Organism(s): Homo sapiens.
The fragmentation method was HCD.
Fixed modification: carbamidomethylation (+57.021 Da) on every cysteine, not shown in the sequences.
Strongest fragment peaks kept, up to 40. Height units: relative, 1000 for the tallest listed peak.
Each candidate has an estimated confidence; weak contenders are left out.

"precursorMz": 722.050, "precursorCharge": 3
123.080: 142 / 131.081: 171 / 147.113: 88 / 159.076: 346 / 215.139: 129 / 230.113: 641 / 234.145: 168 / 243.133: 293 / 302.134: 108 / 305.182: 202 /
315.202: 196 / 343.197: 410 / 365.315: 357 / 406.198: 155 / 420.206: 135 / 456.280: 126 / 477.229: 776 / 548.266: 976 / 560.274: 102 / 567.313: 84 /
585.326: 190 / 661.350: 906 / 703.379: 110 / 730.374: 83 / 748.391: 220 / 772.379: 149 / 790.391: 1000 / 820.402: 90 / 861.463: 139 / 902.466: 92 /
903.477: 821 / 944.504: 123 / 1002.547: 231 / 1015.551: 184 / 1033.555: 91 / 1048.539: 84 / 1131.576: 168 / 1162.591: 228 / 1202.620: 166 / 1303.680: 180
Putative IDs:
1. SAAILEYLTAEVLELAGN(+0.98)ASK (prob. 0.99)
Mods: deamidation on N18
Monoisotopic mass: 2163.1311 Da
Labelled peaks: 131.081: a2 | 147.113: y1 | 159.076: b2 | 215.139: int. LT | 230.113: b3 | 234.145: y2 | 243.133: int. LE | 302.134: int. TAE | 305.182: y3 | 315.202: a4 | 343.197: b4 | 406.198: int. LEY | 420.206: y4 | 456.280: b5 | 477.229: y5 | 548.266: y6 | 567.313: b6-18 | 585.326: b6 | 661.350: y7 | 730.374: b7-18 | 748.391: b7 | 772.379: y8-18 | 790.391: y8 | 861.463: b8 | 902.466: y17-18^2 | 903.477: y9 | 944.504: b9-18 | 1002.547: y10 | 1015.551: b10-18 | 1033.555: b10 | 1131.576: y11 | 1162.591: b11 | 1202.620: y12 | 1303.680: y13